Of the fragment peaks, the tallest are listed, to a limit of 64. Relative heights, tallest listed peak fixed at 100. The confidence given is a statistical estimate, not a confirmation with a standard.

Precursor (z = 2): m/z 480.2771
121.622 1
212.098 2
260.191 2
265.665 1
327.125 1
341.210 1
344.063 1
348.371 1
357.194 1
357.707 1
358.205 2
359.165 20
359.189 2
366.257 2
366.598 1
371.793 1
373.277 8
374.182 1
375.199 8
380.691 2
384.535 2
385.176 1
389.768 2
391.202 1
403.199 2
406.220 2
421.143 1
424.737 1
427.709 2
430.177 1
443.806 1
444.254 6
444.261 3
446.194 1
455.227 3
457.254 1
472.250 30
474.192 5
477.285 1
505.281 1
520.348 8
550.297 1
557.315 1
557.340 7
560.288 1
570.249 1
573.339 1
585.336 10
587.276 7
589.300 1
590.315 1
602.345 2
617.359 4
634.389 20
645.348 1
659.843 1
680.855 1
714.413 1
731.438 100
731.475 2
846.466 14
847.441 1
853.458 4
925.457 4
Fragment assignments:
y2 260.191
y3 373.277
y4 520.348
y5 634.389
y6 731.438
y7 846.466
b5 587.276
y5-NH3 617.359
y6-NH3 714.413
y6-NH3^2 357.707
b5-NH3 570.249
DPN internal 327.125
PNF internal 359.165
NFL internal 375.199
PNFL internal 472.250
DPNF internal 474.192
PNFLL internal 585.336
Possible sequences:
1. LDPNFLLK (confidence 99%)
Theoretical neutral mass: 958.5488 Da; Cleavages seen: 6 of 7; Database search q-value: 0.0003; From protein: Fanconi anemia group D2 protein (FANCD2, Q9BXW9); Position in protein: 254-261; Observed mass: 958.540 Da; Order not shown by the fragments: L7-K8

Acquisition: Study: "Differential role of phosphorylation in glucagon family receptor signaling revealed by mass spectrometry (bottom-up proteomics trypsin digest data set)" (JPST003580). Sampled organism(s): Homo sapiens. FreeStyle 293-F lysates; anti-FLAG (or streptavidin) enrichment on AssayMap Bravo; reduction, alkylation, trypsin/Lys-C digest; nanoElute C18 80 min gradient on timsTOF Pro, DDA-PASEF and DIA-PASEF; Mascot search and Skyline quantification. Sample conditions: strain: FreeStyle 293-F; material: cells; treatment: GIP (1-42); dose: 1 µM; time: 10 min. Proteins were proteolysed with trypsin.